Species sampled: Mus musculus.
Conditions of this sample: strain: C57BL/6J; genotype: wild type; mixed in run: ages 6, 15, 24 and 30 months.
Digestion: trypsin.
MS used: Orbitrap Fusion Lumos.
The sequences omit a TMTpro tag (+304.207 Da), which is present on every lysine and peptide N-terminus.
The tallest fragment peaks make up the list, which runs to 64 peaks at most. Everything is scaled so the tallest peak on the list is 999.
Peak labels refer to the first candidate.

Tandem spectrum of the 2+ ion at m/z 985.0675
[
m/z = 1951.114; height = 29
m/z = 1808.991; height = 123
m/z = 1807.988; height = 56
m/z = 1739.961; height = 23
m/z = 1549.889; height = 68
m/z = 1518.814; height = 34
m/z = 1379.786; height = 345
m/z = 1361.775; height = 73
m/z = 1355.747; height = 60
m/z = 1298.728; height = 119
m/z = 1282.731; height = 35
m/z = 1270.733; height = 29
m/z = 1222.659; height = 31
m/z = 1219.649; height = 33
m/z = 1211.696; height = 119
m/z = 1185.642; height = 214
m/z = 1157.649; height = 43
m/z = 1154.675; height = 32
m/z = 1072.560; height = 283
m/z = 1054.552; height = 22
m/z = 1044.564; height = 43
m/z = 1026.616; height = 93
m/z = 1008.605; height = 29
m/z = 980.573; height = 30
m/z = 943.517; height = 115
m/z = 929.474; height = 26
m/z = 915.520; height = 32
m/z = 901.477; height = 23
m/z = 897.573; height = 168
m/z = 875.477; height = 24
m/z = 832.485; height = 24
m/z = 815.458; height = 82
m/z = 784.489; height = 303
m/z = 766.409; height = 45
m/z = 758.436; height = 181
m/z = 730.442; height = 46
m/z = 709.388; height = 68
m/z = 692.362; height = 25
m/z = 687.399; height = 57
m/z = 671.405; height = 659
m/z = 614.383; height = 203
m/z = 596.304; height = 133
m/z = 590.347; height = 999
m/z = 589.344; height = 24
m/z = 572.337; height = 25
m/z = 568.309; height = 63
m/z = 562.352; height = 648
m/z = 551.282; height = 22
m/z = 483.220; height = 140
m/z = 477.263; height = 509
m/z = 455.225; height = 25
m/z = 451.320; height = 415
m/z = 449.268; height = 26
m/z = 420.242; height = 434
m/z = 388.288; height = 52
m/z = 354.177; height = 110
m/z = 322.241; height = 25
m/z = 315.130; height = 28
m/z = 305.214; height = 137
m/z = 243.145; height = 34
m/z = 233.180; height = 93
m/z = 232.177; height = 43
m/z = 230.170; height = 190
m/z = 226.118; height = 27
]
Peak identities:
| m/z | ion |
|---|---|
| 226.118 | internal PAG |
| 305.214 | tag ion |
| 315.130 | internal GQE |
| 354.177 | internal PAGQ |
| 420.242 | b1 |
| 449.268 | a2 |
| 451.320 | y1 |
| 477.263 | b2 |
| 483.220 | internal PAGQE |
| 562.352 | a3 |
| 572.337 | b3-H2O |
| 590.347 | b3 |
| 596.304 | internal PAGQEL |
| 614.383 | y2 |
| 671.405 | y3 |
| 687.399 | b4 |
| 730.442 | a5 |
| 758.436 | b5 |
| 784.489 | y4 |
| 815.458 | b6 |
| 897.573 | y5 |
| 915.520 | a7 |
| 943.517 | b7 |
| 1008.605 | y6-H2O |
| 1026.616 | y6 |
| 1044.564 | a8 |
| 1054.552 | b8-H2O |
| 1072.560 | b8 |
| 1154.675 | y7 |
| 1157.649 | a9 |
| 1185.642 | b9 |
| 1211.696 | y8 |
| 1270.733 | a10 |
| 1282.731 | y9 |
| 1298.728 | b10 |
| 1355.747 | b11 |
| 1361.775 | y10-H2O |
| 1379.786 | y10 |
| 1518.814 | b12 |
| 1549.889 | y12 |
Suggested sequence: DGLPAGQELLGYK [0.99]
Mods: only the fixed ones | Elemental formula: C77[13C]14H147N17[15N]4O26 | Monoisotopic mass: 1968.1177 Da | Mass error: +1.4 ppm | Share of listed intensity explained: 86% | Cleavages seen: 12 of 12 | Order not fixed by the main ion series: none